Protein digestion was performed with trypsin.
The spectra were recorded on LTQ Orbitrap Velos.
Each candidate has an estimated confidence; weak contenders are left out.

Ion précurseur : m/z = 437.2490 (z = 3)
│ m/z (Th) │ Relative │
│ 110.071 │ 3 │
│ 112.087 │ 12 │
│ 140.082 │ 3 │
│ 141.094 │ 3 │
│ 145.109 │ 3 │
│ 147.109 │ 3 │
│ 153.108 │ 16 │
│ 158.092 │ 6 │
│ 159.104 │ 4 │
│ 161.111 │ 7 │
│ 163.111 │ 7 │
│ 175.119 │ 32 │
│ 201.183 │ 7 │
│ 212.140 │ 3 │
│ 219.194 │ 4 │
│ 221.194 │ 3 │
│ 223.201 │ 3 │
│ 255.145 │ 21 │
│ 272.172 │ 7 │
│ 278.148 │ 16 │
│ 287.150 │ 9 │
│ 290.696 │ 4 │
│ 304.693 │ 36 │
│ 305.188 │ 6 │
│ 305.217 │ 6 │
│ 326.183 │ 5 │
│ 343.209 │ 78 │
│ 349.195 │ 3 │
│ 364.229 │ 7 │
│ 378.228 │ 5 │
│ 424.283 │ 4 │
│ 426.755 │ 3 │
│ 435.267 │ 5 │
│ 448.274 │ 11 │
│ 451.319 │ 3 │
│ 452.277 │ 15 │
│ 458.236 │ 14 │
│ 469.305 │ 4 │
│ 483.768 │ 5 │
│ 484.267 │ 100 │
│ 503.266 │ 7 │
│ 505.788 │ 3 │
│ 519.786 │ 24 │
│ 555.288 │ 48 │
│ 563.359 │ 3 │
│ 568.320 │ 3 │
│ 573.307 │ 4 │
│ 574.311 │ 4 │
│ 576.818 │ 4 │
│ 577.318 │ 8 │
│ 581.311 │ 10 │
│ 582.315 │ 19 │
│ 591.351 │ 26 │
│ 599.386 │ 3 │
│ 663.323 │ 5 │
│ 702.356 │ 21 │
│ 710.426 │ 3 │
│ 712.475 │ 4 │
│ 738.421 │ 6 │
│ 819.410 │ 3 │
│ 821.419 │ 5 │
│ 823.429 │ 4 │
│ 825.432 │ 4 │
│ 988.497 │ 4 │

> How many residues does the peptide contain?
Its length is 8 residues.

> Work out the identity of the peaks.
112.087 -> immonium R-NH3, 158.092 -> y1-NH3, 175.119 -> y1, 255.145 -> y2-NH3, 272.172 -> y2, 278.148 -> y5 2+, 304.693 -> b2 2+, 326.183 -> y3-NH3, 343.209 -> y3, 378.228 -> b3 2+, 424.283 -> a1, 426.755 -> b4 2+, 452.277 -> b1, 458.236 -> y4, 484.267 -> b5 2+, 519.786 -> b6 2+, 555.288 -> y5, 591.351 -> b2-NH3, 702.356 -> y6, 738.421 -> b3-NH3

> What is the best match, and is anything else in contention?
[iTRAQ8plex]-FRFPDAPR
Estimated confidence: very strong
Close rivals: none in contention

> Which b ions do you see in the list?
b1, b2, b3, b4, b5 and b6.

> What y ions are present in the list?
y1, y2, y3, y4, y5 and y6.